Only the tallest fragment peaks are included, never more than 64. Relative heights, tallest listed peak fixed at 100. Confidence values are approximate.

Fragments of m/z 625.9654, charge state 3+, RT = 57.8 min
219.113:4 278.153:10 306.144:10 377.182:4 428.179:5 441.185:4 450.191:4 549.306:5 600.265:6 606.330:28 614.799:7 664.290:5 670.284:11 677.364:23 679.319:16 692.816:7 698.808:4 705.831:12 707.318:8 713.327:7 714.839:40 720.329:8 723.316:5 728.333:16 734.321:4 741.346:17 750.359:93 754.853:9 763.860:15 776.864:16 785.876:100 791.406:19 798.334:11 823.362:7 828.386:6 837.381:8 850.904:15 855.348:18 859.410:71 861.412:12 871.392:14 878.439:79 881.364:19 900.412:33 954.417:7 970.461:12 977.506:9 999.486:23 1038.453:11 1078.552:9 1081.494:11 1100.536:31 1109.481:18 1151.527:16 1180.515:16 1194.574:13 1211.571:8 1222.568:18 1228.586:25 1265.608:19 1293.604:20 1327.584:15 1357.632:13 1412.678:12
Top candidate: SAFAAAEQTVSNAGSAIMK with a sodium ion in place of a proton (+21.982 Da) (unlocalised)
ID confidence: good
Also possible: none close
Observed mass: 1874.874 Da
Peak assignments:
278.153,y2
549.306,y5
606.330,y6
677.364,y7
791.406,y8
878.439,y9
977.506,y10
1078.552,y11
1357.632,y13
679.319,y13^2
714.839,y14^2
750.359,y15^2
785.876,y16^2
859.410,y17^2
306.144,b3
377.182,b4
670.284,b7
798.334,b8
1327.584,b14
861.412,y9-NH3
705.831,y14-H2O^2
776.864,y16-H2O^2
850.904,y17-NH3^2
219.113,internal-AF

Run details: Taxonomy: Solanum tuberosum. The protease used was trypsin. Tandem mass spectra were obtained on Q Exactive.